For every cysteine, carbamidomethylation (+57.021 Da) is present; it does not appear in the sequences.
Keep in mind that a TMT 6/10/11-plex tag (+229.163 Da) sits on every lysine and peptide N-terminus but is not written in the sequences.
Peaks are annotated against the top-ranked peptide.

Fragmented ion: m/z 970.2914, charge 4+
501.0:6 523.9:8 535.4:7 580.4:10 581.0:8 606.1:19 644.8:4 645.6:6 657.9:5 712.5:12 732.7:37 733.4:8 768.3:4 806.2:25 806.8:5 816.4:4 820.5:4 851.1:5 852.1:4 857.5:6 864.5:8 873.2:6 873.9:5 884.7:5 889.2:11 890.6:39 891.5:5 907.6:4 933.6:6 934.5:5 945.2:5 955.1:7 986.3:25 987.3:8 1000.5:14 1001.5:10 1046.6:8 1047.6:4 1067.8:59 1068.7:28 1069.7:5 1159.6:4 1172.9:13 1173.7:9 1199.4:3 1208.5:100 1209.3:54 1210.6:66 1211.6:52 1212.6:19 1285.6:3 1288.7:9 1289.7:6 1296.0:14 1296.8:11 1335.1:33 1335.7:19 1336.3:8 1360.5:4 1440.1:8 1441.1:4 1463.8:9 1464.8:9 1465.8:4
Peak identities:
816.4  y7
1000.5  y9
1210.6  y11
606.1  y11++
1463.8  y14
732.7  y14++
873.2  y17++
1296.0  y22++
1360.5  y23++
820.5  b6
933.6  b7
1046.6  b8
523.9  b8++
1159.6  b9
580.4  b9++
1288.7  b10
986.3  b14++
1067.8  b15++
1172.9  b17++
1208.5  b18++
1335.1  b21++
1440.1  b23++
1464.8  y25-NH3++ or y25-H2O++
1001.5  y9 isotope
1047.6  b8 isotope
1211.6  y11 isotope
1289.7  b10 isotope
Assignment: SIFGDALLIEPLDKYPLAPGVPLPSPQDLMGR
How sure: 90%
Elemental formula: C174[13C]8H291N39[15N]2O49S | Calculated mass: 3877.1469 Da | Error: -2.7 ppm | Backbone bonds with an ion: 12 of 31 | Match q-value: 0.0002 | Source protein: 1-phosphatidylinositol 4,5-bisphosphate phosphodiesterase beta-3 (PLCB3, Q01970) | Organism: Homo sapiens

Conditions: The sample derives from Homo sapiens. Protein cleavage by trypsin. Mass spectrometer Orbitrap Fusion Lumos, fragmentation CID. Low-resolution MS/MS; allow 0.5 m/z on fragment masses.